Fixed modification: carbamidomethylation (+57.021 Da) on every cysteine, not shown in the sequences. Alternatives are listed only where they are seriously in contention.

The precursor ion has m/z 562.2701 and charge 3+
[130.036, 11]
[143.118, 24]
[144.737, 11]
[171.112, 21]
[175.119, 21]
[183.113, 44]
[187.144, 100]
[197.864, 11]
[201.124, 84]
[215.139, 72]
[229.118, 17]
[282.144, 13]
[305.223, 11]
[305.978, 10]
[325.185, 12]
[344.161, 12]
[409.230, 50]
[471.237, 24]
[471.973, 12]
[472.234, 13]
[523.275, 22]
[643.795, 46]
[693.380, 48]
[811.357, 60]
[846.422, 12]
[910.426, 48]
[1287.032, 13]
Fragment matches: 175.119 [y1], 409.230 [y3], 523.275 [y4], 693.380 [y6], 471.237 [y8^2+], 643.795 [y11^2+], 229.118 [b2], 282.144 [b3-H2O], 201.124 [a2], 325.185 [internal LNP]
Candidate peptides:
#1 EVAVDTETM(+15.99)GLNPHR (99%)
Calculated mass: 1683.7886 Da | Precursor mass error: -0.1 ppm

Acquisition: The analysed material came from Synechocystis sp. PCC 6803 substr. GT-I. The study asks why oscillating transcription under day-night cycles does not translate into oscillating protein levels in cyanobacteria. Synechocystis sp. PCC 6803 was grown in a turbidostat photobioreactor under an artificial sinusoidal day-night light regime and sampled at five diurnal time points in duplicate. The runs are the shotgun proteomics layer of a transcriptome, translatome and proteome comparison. The sample: strain: PCC 6803 substrain GT-I; material: cells; medium: BG-11; setting: turbidostat photobioreactor, artificial day-night light regime, 7% CO2. Protein cleavage by trypsin. MS/MS on Q Exactive HF, fragmentation by HCD.